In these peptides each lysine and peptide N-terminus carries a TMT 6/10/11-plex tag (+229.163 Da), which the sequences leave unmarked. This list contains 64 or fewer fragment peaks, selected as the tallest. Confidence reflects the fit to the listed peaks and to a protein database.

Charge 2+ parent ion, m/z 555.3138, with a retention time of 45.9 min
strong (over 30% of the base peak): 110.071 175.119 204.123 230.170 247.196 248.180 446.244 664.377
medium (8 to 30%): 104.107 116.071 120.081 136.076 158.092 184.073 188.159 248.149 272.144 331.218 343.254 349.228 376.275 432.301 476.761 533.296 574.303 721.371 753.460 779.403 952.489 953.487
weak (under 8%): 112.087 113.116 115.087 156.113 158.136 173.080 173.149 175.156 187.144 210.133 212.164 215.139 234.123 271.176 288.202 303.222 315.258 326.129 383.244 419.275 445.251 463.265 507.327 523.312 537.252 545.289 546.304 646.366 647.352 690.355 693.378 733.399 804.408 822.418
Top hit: TDQFTIR [98%]
Intensity explained: 45%; Stretches of unproven order: none
Ions assigned: y1 +R 175.119 | y2 +I 288.202 | y5 +QFT 664.377 | y6 +D 779.403 | b1 +T 331.218 | b2 +D 446.244 | b3 +Q 574.303 | b4 +F 721.371 | b5 +T 822.418 | y1-NH3 158.092 | y2-NH3 271.176 | y5-H2O 646.366 | y5-NH3 647.352 | b5-H2O 804.408 | a1 303.222 | a4 693.378 | precursor-H2O²⁺ 546.304 | imm R-NH3 112.087 | imm F 120.081 | intact tag 230.170

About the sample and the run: Sample: Plasmodium falciparum. Protease for the digest: trypsin.